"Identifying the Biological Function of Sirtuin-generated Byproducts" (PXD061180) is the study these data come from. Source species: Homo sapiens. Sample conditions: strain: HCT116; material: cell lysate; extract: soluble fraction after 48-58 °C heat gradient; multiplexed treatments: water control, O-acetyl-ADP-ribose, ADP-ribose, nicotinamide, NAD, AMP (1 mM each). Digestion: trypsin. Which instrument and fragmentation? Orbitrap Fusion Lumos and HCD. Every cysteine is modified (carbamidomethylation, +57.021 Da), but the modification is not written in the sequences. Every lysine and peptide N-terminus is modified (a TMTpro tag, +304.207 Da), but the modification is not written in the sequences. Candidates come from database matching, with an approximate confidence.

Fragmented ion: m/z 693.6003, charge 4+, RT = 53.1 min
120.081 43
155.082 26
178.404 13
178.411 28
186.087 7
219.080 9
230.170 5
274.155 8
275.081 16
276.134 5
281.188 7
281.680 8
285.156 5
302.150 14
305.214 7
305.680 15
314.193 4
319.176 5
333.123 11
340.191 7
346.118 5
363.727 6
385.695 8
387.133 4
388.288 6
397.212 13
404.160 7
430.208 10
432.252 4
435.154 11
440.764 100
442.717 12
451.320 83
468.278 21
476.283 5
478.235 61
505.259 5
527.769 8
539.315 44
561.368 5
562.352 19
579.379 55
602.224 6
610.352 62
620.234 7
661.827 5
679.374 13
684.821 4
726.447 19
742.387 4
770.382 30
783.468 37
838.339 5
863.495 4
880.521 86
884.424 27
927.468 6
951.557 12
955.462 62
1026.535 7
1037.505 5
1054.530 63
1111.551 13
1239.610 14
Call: YAACNAVGQM(ox)ATDFAPGFQK
Est. probability: 99%
Modified residues: oxidation on M10
Monoisotopic mass: 2770.3704 Da
Backbone bonds with an ion: 15 of 19
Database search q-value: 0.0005
Protein's organism: Homo sapiens
Precursor neutral mass: 2770.372 Da
Order not shown by the fragments: M10-F14
Explained peaks:
m/z 120.081: Imm-F
m/z 155.082: int. PG
m/z 186.087: int. NA
m/z 219.080: int. M(ox)A
m/z 275.081: int. CN
m/z 276.134: int. FQ
m/z 281.680: y2-NH3++
m/z 285.156: int. NAV
m/z 302.150: int. PGF
m/z 305.214: whole tag
m/z 333.123: int. GQM(ox)
m/z 346.118: int. ACN
m/z 363.727: y3++
m/z 404.160: int. GQM(ox)A
m/z 430.208: int. PGFQ
m/z 432.252: y5-NH3++
m/z 435.154: int. M(ox)ATD
m/z 440.764: y5++
m/z 451.320: y1
m/z 468.278: b1
m/z 476.283: y6++
m/z 539.315: b2
m/z 561.368: y2-H2O
m/z 562.352: y2-NH3
m/z 579.379: y2
m/z 610.352: b3
m/z 726.447: y3
m/z 742.387: a4
m/z 770.382: b4
m/z 783.468: y4
m/z 863.495: y5-NH3
m/z 880.521: y5
m/z 884.424: b5
m/z 927.468: a6
m/z 951.557: y6
m/z 955.462: b6
m/z 1026.535: a7
m/z 1037.505: b7-NH3
m/z 1054.530: b7
m/z 1111.551: b8
m/z 1239.610: b9